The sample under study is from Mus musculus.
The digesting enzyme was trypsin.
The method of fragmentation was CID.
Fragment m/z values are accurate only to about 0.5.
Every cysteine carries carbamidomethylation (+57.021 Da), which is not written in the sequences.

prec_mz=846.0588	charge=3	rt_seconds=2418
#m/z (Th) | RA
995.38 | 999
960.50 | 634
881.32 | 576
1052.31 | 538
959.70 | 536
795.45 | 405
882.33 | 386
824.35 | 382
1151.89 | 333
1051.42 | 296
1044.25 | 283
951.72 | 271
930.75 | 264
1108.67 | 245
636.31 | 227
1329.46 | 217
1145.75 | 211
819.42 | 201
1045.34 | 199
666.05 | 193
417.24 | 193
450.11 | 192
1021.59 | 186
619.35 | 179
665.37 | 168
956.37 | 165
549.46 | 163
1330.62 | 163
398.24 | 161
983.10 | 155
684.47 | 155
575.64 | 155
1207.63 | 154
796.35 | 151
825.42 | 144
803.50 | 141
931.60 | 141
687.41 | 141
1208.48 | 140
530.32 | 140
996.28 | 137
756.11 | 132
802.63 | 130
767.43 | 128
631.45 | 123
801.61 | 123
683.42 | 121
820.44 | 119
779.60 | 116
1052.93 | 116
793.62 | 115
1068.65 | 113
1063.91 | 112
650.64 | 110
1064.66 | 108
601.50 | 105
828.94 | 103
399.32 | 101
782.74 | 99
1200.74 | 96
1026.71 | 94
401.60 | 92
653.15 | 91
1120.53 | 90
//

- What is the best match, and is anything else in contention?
  * M[+15.9949]SSILAGGSCRAPSTYGGMSVTSSR (prob. 99%)

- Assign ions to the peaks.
  y(4) 450.11
y(6) +SV 636.31
y(7) +M 767.43
y(8) +G 824.35
y(9) +G 881.32
y(13) 1329.46
y(13)^2 665.37
y(18)^2 930.75
y(19)^2 +G 959.70
y(20)^2 +A 995.38
y(21)^2 +L 1051.42
y(23)^2 +SI 1151.89
b(6) 619.35
b(12) 1207.63
b(14)-H2O^2 687.41
b(16)-H2O^2 819.42
y(10) or b(21)^2 1044.25
y(8) isotope 825.42
y(9) isotope 882.33
b(12) isotope 1208.48
y(13) isotope 1330.62

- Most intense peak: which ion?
  The ion y(20)^2 gives the peak at m/z 995.38; it corresponds to the last 20 residues (AGGSCRAPSTYGGMSVTSSR), charge 2+.